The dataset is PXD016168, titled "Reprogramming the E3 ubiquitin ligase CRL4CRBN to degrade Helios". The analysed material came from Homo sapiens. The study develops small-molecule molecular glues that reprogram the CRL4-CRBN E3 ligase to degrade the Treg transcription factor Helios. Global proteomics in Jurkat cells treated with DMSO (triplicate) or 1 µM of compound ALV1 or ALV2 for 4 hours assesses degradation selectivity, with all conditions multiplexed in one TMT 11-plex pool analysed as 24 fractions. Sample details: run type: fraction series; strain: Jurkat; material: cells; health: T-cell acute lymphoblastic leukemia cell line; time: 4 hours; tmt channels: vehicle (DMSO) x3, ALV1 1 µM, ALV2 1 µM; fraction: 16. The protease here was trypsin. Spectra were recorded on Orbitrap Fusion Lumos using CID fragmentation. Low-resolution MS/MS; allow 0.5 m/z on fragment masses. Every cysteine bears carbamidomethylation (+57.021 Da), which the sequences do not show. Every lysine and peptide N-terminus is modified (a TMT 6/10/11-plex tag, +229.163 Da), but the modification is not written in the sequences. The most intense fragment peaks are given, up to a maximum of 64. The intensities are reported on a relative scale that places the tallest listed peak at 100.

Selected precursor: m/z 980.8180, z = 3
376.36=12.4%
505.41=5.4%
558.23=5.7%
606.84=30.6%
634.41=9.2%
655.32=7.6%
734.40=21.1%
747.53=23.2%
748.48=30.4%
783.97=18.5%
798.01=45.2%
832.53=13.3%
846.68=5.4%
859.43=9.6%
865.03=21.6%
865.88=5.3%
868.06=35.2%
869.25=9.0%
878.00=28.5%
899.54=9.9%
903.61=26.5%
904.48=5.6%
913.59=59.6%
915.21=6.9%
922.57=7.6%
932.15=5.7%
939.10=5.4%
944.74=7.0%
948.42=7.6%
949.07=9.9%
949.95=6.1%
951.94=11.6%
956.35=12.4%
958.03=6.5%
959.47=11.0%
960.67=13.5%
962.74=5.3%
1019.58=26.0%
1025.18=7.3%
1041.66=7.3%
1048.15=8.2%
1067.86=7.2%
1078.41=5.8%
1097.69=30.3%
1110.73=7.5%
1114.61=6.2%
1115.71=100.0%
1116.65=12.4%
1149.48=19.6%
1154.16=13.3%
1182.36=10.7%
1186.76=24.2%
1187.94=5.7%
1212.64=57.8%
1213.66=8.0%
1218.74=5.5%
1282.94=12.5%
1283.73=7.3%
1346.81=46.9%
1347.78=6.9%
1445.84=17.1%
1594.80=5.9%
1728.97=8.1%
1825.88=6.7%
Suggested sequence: WQWETHDPWVCAPDGVLEEK
Match probability: 0.99
Other possibilities: n/a
Modified residues: only the fixed ones
Molecular formula: C129[13C]8H196N30[15N]2O38S
Theoretical neutral mass: 2939.4318 Da
Error: +0.1 ppm
Neutral mass: 2939.432 Da
Explained peaks: 376.36 y1, 505.41 y2, 606.84 b7 2+, 634.41 y3, 747.53 y4, 748.48 b9 2+, 798.01 b10 2+, 846.68 y5, 859.43 b4, 865.03 y13 2+, 878.00 b11 2+, 903.61 y6, 913.59 b12 2+, 922.57 y14 2+, 960.67 b5, 1019.58 b14 2+, 1041.66 y16 2+, 1048.15 b15 2+, 1097.69 b16 2+ or b6, 1115.71 y8, 1116.65 y8 iso1, 1154.16 b17 2+, 1186.76 y9, 1187.94 y9 iso1, 1212.64 b7, 1213.66 b7 iso1, 1218.74 b18 2+, 1282.94 b19 2+, 1346.81 y10, 1347.78 y10 iso1, 1445.84 y11, 1594.80 b10, 1728.97 y13, 1825.88 b12